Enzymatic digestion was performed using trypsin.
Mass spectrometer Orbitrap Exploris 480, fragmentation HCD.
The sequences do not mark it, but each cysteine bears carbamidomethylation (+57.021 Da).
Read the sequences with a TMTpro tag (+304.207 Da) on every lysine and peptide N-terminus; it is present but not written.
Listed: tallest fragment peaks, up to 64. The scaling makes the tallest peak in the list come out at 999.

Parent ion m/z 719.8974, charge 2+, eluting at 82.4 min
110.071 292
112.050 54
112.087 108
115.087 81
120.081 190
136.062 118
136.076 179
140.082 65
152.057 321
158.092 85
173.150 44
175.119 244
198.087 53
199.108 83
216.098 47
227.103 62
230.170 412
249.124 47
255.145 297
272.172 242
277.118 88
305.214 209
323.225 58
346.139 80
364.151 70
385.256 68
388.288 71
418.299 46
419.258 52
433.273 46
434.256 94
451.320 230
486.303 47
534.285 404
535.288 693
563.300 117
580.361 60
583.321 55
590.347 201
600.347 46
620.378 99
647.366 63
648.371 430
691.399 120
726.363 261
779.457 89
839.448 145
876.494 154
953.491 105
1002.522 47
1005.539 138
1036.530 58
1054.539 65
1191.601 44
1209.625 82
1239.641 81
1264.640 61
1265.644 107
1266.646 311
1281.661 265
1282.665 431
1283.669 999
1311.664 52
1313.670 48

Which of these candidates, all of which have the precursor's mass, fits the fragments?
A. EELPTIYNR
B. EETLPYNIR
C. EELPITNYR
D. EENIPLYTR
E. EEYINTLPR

Answer: E, EEYINTLPR.

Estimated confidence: confident
Fragment annotation: R-NH3 immonium = 112.09, Y immonium = 136.08, y1-NH3 = 158.09, y1 = 175.12, y2-NH3 = 255.15, y2 = 272.17, tag ion = 305.21, y3 = 385.26, b1 = 434.26, y4 = 486.30, b2 = 563.30, y5-NH3 = 583.32, y5 = 600.35, b3 = 726.36, b4 = 839.45, y7 = 876.49, b5 = 953.49, y8 = 1005.54, b6-H2O = 1036.53, b6 = 1054.54